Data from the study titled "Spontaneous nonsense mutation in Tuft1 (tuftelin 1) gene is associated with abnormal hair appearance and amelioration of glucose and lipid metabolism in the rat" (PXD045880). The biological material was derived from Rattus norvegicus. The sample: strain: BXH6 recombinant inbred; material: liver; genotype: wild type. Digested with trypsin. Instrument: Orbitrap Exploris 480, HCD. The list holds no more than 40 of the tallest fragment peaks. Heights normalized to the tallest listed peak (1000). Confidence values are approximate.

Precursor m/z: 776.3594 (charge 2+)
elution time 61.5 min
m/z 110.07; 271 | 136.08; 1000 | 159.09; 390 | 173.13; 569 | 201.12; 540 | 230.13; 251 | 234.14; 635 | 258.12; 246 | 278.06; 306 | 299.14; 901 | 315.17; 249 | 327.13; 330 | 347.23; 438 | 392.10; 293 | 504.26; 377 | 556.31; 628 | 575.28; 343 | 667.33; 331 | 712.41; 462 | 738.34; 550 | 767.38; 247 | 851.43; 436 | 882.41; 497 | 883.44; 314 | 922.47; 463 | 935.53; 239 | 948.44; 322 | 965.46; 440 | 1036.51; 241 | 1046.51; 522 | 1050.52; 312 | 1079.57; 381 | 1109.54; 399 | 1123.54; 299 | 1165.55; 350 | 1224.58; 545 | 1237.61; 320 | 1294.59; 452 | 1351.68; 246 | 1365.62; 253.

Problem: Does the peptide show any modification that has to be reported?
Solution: None to report.

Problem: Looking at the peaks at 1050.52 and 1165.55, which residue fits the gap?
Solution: The separation is 115.03, consistent with aspartate (D) at residue mass 115.03.

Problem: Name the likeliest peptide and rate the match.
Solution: WAEDQALYAEEAR
Confidence in the match: 0.99

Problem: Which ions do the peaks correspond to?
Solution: 136.08 is Y immonium; 159.09 is W immonium; 230.13 is a2; 258.12 is b2; 575.28 is y5; 738.34 is y6; 851.43 is y7; 922.47 is y8; 1050.52 is y9; 1165.55 is y10; 1294.59 is y11; 1365.62 is y12